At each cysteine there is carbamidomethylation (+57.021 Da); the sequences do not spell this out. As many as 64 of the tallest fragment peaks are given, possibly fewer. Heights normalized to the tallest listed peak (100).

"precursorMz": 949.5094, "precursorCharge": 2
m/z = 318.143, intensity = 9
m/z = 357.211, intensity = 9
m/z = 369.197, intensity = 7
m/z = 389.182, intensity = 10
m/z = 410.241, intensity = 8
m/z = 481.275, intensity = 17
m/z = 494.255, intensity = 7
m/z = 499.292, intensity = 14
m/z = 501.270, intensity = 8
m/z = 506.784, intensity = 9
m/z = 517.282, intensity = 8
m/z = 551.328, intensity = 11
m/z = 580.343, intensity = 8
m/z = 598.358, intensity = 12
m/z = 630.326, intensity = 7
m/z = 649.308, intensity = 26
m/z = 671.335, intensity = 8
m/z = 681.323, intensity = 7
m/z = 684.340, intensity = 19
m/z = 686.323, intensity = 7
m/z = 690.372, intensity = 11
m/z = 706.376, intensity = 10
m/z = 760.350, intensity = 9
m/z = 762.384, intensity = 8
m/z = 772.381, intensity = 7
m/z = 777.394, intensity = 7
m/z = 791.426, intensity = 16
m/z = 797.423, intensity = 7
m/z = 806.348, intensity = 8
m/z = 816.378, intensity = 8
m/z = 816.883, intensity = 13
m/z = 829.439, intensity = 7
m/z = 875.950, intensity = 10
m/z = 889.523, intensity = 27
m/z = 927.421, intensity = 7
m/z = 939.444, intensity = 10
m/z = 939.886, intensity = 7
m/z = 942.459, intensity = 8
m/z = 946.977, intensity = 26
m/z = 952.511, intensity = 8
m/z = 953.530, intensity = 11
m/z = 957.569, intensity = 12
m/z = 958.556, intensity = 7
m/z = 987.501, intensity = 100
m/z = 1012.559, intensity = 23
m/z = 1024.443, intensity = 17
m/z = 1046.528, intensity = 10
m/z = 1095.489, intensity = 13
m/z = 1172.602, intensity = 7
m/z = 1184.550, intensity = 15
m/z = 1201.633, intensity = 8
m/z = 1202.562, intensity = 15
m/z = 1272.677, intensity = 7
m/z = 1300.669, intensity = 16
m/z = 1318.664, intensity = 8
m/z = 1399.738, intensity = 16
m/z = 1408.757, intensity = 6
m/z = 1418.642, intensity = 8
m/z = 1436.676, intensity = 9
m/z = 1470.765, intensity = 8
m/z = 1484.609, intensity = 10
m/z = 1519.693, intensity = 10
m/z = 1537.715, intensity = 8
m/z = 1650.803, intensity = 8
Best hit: GTVVAAVQDLFISEVHGR (prob. 0.90)
Modified residues: none; Elemental formula: C84H136N24O26; Precursor mass error: -0.8 ppm; Measured neutral mass: 1897.004 Da
Fragment assignments:
357.211 → b4
369.197 → y3
410.241 → b5-18
481.275 → b6-18
499.292 → b6
580.343 → b7-18
598.358 → b7
684.340 → y6
797.423 → y7
1172.602 → y10
1300.669 → y11
1399.738 → y12
1470.765 → y13

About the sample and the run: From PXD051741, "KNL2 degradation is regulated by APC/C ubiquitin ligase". Sample source (organism): Arabidopsis thaliana. Experimental condition: extract: IgG bead affinity purification, in-gel tryptic digest. The protease here was trypsin. Data were collected on maXis.